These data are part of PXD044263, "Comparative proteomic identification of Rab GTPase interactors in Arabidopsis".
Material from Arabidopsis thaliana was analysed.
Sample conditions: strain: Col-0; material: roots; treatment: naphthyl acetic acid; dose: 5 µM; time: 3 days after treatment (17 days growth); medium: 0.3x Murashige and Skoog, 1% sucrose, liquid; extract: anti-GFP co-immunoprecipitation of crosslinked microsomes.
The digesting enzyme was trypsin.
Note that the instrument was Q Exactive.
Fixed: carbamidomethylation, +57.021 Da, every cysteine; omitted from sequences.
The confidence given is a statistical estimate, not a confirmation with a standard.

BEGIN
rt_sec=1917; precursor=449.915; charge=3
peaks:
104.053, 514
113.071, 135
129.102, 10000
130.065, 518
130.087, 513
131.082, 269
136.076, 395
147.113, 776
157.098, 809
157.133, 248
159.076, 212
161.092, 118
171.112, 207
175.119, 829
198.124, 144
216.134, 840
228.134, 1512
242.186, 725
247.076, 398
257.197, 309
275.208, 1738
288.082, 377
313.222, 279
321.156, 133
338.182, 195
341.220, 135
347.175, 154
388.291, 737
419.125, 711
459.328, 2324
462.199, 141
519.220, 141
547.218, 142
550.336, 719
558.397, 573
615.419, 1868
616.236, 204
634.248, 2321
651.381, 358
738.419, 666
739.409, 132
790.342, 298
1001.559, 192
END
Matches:
#1 SKMDGDVGVALKK 0.99
Modifications: none; Calculated monoisotopic mass: 1346.7228 Da; Share of listed intensity explained: 79%; Bond coverage: 11 of 12; From protein: Syntaxin-121 (SYP121, Q9ZSD4); Residues: 89-101; Species: Arabidopsis thaliana
Fragment ions: 147.113 y1 +K, 275.208 y2 +K, 388.291 y3 +L, 459.328 y4 +A, 558.397 y5 +V, 615.419 y6 +G, 1001.559 y10, 216.134 b2 +SK, 347.175 b3 +M, 462.199 b4 +D, 519.220 b5 +G, 634.248 b6 +D, 790.342 b8 +VG, 129.102 y1-H2O, 130.087 y1-NH3, 257.197 y2-H2O, 198.124 b2-H2O, 616.236 b6-H2O, 228.134 internal GVA, 288.082 internal DGD, 313.222 internal ALK, 341.220 internal GVAL, 419.125 internal MDGD, 104.053 immonium M